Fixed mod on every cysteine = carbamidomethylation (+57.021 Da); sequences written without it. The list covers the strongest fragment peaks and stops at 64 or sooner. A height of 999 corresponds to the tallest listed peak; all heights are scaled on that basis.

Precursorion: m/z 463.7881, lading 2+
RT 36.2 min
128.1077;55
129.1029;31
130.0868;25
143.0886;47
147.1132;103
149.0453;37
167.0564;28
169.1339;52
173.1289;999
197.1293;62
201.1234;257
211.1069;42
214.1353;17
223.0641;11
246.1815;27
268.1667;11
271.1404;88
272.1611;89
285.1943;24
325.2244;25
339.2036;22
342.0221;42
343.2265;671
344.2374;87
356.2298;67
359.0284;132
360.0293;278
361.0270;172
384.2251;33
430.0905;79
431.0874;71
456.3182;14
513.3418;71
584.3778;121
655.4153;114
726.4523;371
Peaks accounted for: [(129.1029, "y1-18"), (130.0868, "y1-17"), (147.1132, "y1"), (169.1339, "int(PV-28)"), (173.1289, "a2"), (197.1293, "int(PV)"), (201.1234, "b2"), (246.1815, "y2"), (268.1667, "int(GIP)"), (271.1404, "int(AAAG)"), (272.1611, "b3"), (325.2244, "y3-18"), (339.2036, "int(AGIP)"), (456.3182, "y4"), (513.3418, "y5"), (584.3778, "y6"), (655.4153, "y7"), (726.4523, "y8")]
Candidate peptides:
- SIAAAGIPVK (0.99)
Modified residues: none; Precursor error: +2.1 ppm; Intensity explained: 57%; Bonds covered: 7 of 9; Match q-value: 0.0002; Protein match: Bifunctional purine biosynthesis protein PurH (purH, Q57B71); Protein's organism: Brucella abortus; Neutral mass: 925.562 Da; Residues whose order the peaks leave open: S1-I2, I7-P8

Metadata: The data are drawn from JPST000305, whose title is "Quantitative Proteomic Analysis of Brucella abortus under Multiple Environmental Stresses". Species: Brucella abortus. Recorded for this sample: strain: 104-M; material: cells. The enzyme used for digestion was trypsin. Spectra from Q Exactive.